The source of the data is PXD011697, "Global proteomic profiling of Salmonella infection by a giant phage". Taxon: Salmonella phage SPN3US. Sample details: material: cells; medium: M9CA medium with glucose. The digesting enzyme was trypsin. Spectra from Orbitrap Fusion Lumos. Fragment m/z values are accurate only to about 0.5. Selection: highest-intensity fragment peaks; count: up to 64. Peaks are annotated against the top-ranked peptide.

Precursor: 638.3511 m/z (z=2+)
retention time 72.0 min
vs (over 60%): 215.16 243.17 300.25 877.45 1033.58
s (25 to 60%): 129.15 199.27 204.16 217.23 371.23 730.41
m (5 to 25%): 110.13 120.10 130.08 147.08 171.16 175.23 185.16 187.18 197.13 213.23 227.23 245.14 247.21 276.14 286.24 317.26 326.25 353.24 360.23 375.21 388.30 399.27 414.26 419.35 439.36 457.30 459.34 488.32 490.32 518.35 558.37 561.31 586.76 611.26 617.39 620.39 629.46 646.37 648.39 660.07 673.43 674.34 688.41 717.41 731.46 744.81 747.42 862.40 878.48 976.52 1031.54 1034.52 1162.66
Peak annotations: y1 +K (147.08) | y2 +G (204.16) | y3 +I (317.26) | y4 +A (388.30) | y5 +A (459.34) | y6 +V (558.37) | y7 +D (673.43) | y8 +G (730.41) | y9 +F (877.45) | y9^2 (439.36) | y10 +V (976.52) | y11 +G (1033.58) | y12 +E (1162.66) | b2 +LE (243.17) | b3 +G (300.25) | b4 +V (399.27) | y1-H2O (129.15) | y2-NH3 (187.18) | a2 (215.16) | a5 (518.35) | a4 or y4-NH3 (371.23) | prec-H2O^2 (629.46) | imm F (120.10) | y8 isotope (731.46) | y9 isotope (878.48) | y11 isotope (1034.52)
Top hit: LEGVFGDVAAIGK
How sure: confident
Modifications: none | Formula: C58H94N14O18 | Monoisotopic mass: 1274.6871 Da | Precursor error: +0.5 ppm | Explained intensity: 63% | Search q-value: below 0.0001 | Measured neutral mass: 1274.688 Da